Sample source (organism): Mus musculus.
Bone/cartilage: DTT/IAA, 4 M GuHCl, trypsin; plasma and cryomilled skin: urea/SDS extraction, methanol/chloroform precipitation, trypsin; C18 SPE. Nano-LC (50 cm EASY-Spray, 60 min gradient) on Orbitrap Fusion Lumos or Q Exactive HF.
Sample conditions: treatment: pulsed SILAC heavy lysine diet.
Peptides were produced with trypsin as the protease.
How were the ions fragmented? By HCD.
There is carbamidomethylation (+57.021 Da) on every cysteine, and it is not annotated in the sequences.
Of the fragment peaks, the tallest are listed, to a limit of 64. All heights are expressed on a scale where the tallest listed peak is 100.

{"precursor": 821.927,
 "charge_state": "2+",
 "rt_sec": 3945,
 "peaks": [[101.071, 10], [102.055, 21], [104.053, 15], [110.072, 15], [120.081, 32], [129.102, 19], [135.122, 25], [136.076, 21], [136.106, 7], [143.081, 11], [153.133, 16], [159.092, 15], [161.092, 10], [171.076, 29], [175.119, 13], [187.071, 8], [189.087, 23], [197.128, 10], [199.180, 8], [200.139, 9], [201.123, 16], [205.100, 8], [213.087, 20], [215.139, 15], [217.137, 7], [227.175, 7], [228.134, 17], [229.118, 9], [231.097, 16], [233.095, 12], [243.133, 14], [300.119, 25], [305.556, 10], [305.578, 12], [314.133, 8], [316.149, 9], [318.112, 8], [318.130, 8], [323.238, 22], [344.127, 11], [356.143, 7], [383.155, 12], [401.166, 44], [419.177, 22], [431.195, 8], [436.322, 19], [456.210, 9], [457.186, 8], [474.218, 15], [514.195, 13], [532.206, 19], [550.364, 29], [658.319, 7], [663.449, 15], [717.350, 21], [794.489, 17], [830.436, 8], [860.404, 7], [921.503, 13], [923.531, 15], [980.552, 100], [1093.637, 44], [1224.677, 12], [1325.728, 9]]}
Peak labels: 153.133 is y1 +K(+6.02), 323.238 is y3 +GL, 436.322 is y4 +L, 550.364 is y5 +N, 663.449 is y6 +I, 794.489 is y7 +M, 923.531 is y8 +E, 980.552 is y9 +G, 1093.637 is y10 +I, 1224.677 is y11 +M, 1325.728 is y12 +T, 189.087 is b2 +ST, 318.130 is b3 +E, 419.177 is b4 +T, 135.122 is y1-H2O, 136.106 is y1-NH3, 171.076 is b2-H2O, 300.119 is b3-H2O, 401.166 is b4-H2O, 532.206 is b5-H2O, 161.092 is a2, 187.071 is GE internal, 200.139 is IN-CO internal, 205.100 is TM-CO internal, 213.087 is TE-H2O internal, 228.134 is IN internal, 231.097 is TE internal, 233.095 is TM internal, 318.112 is GEM internal, 431.195 is MIGE internal, 102.055 is imm E, 104.053 is imm M
Interpretation: STETMIGEMINLGLK(+6.02)
Match probability: 99%
Bonds covered: 12 of 14
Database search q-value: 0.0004
Protein match: Synemin (Synm, Q70IV5)
Protein positions: 723-737
Observed mass: 1641.839 Da